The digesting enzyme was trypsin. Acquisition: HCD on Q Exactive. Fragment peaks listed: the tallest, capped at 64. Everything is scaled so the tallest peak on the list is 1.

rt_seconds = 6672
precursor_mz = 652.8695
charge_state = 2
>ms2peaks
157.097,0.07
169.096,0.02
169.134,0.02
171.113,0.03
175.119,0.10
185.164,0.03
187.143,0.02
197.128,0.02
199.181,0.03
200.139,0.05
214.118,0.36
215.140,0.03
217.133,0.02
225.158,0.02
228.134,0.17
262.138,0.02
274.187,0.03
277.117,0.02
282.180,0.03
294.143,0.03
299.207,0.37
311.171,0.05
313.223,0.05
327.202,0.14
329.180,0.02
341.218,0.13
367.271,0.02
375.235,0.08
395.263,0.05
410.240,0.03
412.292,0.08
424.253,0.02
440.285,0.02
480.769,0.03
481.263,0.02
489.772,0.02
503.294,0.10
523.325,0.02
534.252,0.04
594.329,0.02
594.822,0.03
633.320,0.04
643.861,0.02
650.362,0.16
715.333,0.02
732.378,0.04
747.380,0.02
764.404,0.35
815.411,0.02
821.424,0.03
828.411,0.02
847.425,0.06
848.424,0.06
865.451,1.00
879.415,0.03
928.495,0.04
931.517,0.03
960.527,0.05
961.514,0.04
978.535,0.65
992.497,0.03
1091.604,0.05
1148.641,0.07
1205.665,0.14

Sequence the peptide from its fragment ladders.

Given a precursor m/z of 652.8695 and a charge of 2+, the neutral mass equals 1303.724 Da.

y ladder, read from the C-terminal end, beginning with water plus a proton (19.018):
y1 175.119: +156.101 = R
y2 274.187: +99.068 = V
y3 375.235: +101.048 = T
y4 503.294: +128.059 = Q
y5 650.362: +147.068 = F
y6 764.404: +114.042 = N
y7 865.451: +101.047 = T
y8 978.535: +113.084 = L/I
y10 1148.641: +170.106 = a gap, perhaps A + V, or G + L/I
y11 1205.665: +57.024 = G
How far from the last y ion to MH+? 99.07 = V

From the N-terminus, the b series, with one proton (1.007) as its origin:
b? 157.097: +156.090 = a gap, perhaps R, or G + V
b? 214.118: +57.021 = G
b? 327.202: +113.084 = L/I
b? 440.285: +113.083 = L/I

The peptide comes out as VGGLLTNFQTVR, calculated mass 1303.725 Da. The masses do not tell L from I, so that choice is not read from the ladders.

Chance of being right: 99%
Peak assignments: 157.097 (b2), 171.113 (int. GL), 175.119 (y1), 187.143 (int. LT-CO), 197.128 (int. LT-H2O), 214.118 (b3), 215.140 (int. LT), 228.134 (int. GGL), 274.187 (y2), 299.207 (a4), 311.171 (int. LTN-H2O), 327.202 (b4), 329.180 (int. LTN), 341.218 (int. GGLL), 375.235 (y3), 412.292 (a5), 440.285 (b5), 480.769 (y8-H2O++), 481.263 (y8-NH3++), 489.772 (y8++), 503.294 (y4), 523.325 (b6-H2O), 594.329 (y11-H2O++), 594.822 (y11-NH3++), 643.861 (parent-H2O++), 650.362 (y5), 747.380 (y6-NH3), 764.404 (y6), 848.424 (y7-NH3), 865.451 (y7), 960.527 (y8-H2O), 961.514 (y8-NH3), 978.535 (y8), 1148.641 (y10), 1205.665 (y11)